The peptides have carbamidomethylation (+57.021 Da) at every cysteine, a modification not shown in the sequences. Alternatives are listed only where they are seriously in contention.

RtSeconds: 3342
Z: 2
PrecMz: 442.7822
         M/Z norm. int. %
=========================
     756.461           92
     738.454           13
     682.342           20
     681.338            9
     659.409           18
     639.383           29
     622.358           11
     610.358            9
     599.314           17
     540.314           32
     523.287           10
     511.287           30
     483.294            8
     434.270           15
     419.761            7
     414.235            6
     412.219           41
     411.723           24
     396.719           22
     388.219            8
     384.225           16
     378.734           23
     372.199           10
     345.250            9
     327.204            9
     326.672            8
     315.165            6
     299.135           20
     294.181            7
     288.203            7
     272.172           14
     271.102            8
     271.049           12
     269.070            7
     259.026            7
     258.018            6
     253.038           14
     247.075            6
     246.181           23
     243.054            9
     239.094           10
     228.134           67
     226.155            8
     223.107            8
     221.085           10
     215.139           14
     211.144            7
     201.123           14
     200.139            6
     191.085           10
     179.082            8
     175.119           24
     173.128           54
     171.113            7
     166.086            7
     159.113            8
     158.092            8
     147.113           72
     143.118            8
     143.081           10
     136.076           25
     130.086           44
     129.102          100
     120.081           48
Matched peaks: 129.102: y1-H2O | 130.086: y1-NH3 | 147.113: y1 | 226.155: b2 | 246.181: y2 | 299.135: int(PSN) | 315.165: int(SNI) | 327.204: int(NIV) | 345.250: y3 | 378.734: y7^2 | 412.219: int(PSNI) | 414.235: int(SNIV) | 434.270: p-NH3^2 | 511.287: int(PSNIV) | 523.287: b5-NH3 | 540.314: b5 | 610.358: int(PSNIVV) | 622.358: b6-NH3 | 639.383: b6 | 659.409: y6 | 738.454: b7 | 756.461: y7
Peptide: KPSNIVVK
How sure: 98%
Modifications: none
Molecular formula: C40H73N11O11
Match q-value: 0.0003
Observed mass: 883.550 Da

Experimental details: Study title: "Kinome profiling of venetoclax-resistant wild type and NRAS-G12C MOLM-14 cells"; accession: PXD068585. Derived from Homo sapiens. Recorded for this sample: strain: MOLM-14; material: cells; genotype: NRAS G12C; extract: multiplexed kinase inhibitor bead enrichment. The protease used was trypsin. Instrument: Q Exactive HF; fragmentation: HCD.